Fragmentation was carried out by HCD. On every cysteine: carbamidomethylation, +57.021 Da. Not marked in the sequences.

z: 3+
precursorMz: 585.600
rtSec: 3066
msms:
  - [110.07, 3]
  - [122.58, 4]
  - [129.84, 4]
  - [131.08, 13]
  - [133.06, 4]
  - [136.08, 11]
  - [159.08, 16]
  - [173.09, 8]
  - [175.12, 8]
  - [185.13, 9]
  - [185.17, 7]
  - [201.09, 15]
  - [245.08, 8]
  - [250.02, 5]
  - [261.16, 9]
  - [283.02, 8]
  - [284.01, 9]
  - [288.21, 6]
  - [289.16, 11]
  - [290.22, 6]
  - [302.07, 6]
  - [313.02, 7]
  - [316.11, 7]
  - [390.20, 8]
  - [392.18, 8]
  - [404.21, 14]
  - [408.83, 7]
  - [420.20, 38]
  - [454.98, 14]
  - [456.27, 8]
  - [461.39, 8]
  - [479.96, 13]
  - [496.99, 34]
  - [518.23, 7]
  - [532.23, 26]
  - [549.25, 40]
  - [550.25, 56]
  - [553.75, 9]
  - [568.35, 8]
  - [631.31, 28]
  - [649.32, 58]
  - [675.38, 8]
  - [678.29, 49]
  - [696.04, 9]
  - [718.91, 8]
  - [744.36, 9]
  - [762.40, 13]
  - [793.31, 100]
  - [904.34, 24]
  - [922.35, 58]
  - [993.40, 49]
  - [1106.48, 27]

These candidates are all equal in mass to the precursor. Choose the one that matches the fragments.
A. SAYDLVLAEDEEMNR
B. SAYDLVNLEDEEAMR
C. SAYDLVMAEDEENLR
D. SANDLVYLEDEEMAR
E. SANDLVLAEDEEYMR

Candidate A.

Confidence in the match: 0.99
Annotated peaks: a2 (131.08) | Y immonium (136.08) | b2 (159.08) | int. AE-CO (173.09) | y1 (175.12) | int. LA (185.13) | int. AE (201.09) | int. ED (245.08) | y2 (289.16) | int. AED (316.11) | int. YDL (392.18) | y3 (420.20) | b5-H2O (532.23) | y4 (549.25) | b5 (550.25) | y9^2+ (553.75) | b6-H2O (631.31) | b6 (649.32) | y5 (678.29) | b7 (762.40) | y6 (793.31) | y7-H2O (904.34) | y7 (922.35) | y8 (993.40) | y9 (1106.48)